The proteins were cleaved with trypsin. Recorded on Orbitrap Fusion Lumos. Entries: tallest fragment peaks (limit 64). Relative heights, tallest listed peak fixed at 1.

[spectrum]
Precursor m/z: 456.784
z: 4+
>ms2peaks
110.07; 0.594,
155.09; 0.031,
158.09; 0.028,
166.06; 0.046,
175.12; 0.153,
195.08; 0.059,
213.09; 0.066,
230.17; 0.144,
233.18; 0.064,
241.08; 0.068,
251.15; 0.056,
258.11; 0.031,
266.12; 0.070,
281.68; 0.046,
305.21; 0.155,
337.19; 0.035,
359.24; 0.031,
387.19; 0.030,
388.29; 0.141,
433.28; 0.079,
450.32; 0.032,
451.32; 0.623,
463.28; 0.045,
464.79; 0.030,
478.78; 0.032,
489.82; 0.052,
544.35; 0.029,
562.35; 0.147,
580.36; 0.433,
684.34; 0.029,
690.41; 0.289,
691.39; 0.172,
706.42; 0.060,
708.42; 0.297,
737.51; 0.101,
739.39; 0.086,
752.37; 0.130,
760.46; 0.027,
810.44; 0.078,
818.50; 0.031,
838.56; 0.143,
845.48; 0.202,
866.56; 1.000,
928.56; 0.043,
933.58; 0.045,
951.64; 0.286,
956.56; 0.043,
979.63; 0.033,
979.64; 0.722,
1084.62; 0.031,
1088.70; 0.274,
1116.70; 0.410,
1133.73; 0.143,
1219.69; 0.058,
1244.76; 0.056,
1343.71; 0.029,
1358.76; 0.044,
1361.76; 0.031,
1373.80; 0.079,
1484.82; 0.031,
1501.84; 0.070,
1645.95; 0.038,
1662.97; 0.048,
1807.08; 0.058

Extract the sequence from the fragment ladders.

The 4+ precursor ion, m/z 456.784, has neutral mass 1823.107 Da.

y ions read from the C-terminal end; the starting point is water plus a proton (19.018):
y1 451.32: +432.30 = K(+304.21)
y2 580.36: +129.04 = E
y3 708.42: +128.06 = Q
y4 845.48: +137.06 = H
Subtracting the last y ion from MH+: 978.63 = a gap of unknown composition

b ladder, read from the N-terminal end, beginning with a proton (1.007):
b1 737.51: +736.50 = K(+304.21) with the terminal +304.21
b2 866.56: +129.05 = E
b3 979.64: +113.08 = L/I
b4 1116.70: +137.06 = H
b5 1244.76: +128.06 = Q
b6 1373.80: +129.04 = E
Subtract the last b ion from the whole peptide (MH+, less water): 432.30 = K(+304.21)

We match the spectrum to [+304.2071]-K[+304.2071]EIHQEK[+304.2071], calculated mass 1823.109 Da. The steps do not tell L from I, so the letters chosen there are not shown by the ladders.

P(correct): 99%
Matched peaks: 110.07 imm. H, 251.15 int. IH, 258.11 int. QE, 266.12 int. HQ, 281.68 y2-H2O++, 305.21 intact tag, 451.32 y1+, 562.35 y2-H2O+, 580.36 y2+, 690.41 y3-H2O+, 691.39 y3-NH3+, 708.42 y3+, 737.51 b1+, 838.56 a2+, 845.48 y4+, 866.56 b2+, 951.64 a3+, 979.64 b3+, 1088.70 a4+, 1116.70 b4+, 1244.76 b5+, 1373.80 b6+